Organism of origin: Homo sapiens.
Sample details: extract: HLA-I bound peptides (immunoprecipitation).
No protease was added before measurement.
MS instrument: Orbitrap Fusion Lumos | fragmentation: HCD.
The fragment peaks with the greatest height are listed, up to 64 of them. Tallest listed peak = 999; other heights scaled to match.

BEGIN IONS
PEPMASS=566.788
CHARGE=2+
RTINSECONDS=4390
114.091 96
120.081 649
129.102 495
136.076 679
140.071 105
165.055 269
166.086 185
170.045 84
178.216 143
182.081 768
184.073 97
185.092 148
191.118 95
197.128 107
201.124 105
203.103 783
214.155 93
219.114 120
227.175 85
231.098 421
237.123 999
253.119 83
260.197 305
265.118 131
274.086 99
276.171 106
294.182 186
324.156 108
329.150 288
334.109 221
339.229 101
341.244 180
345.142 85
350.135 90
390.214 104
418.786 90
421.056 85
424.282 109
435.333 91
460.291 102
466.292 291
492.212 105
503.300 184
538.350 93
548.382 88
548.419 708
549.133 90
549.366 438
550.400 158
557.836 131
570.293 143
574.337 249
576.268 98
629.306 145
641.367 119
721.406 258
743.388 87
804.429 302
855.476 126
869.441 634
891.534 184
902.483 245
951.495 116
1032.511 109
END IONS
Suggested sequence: TENFKIAFY
Confidence: very strong
Modified residues: none
Chemical formula: C55H77N11O15
Bonds covered: 5 of 8
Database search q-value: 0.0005
Protein: Toll-like receptor 7 (TLR7, Q9NYK1)
Protein's organism: Homo sapiens
Order not fixed by the main ion series: T1-E2, K5-A7
Fragment ions: 120.081 [imm. F], 136.076 [imm. Y], 182.081 [y1], 203.103 [a2], 231.098 [b2], 329.150 [y2], 345.142 [b3], 390.214 [internal NFK], 460.291 [internal FKIA], 492.212 [b4], 503.300 [internal NFKI], 641.367 [y5], 804.429 [b7], 902.483 [y7], 951.495 [b8]